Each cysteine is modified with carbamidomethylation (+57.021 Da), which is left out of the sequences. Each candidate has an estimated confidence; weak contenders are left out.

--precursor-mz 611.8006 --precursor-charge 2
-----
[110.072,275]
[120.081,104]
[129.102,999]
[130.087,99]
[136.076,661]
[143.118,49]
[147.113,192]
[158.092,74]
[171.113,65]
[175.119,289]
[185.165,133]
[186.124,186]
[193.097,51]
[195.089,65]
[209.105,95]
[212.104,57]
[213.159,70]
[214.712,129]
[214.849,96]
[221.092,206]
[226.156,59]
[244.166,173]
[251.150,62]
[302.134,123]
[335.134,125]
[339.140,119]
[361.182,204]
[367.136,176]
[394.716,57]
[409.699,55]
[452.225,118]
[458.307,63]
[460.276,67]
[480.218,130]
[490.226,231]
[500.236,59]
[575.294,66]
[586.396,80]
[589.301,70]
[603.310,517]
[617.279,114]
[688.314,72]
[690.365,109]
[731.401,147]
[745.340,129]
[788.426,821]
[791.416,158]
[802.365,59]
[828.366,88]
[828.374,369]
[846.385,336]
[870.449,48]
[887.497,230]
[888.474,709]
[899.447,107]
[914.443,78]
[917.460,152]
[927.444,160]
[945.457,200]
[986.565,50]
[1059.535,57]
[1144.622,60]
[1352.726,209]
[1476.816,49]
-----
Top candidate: YGNPTTEALEK
Match confidence: confident, 99%
Could also be: none
Mods: none
Elemental formula: C53H83N13O20
Precursor mass error: -0.9 ppm
Intensity explained: 33%
Protein: plant cystathionine gamma-synthase (LOC100837599, A0A0Q3KAS7)
Location: 174-184
Neutral mass: 1221.587 Da
Order not fixed by the main ion series: T6-E7, A8-E10
Annotation: y1-18 129.102, y1-17 130.087, immonium Y 136.076, y1 147.113, a2 193.097, b2 221.092, internal TEA 302.134, b3 335.134, y4 460.276, internal PTTEA 500.236, y6 690.365, y7 791.416, y8-18 870.449, y8 888.474, y10 1059.535

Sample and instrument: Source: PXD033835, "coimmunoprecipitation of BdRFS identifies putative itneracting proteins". The biological source of the sample is Brachypodium distachyon. The enzyme used for digestion was trypsin. Run on Q Exactive HF. The peak lists were processed by MaxQuant, which moves fragments of known charge to their 1+ m/z.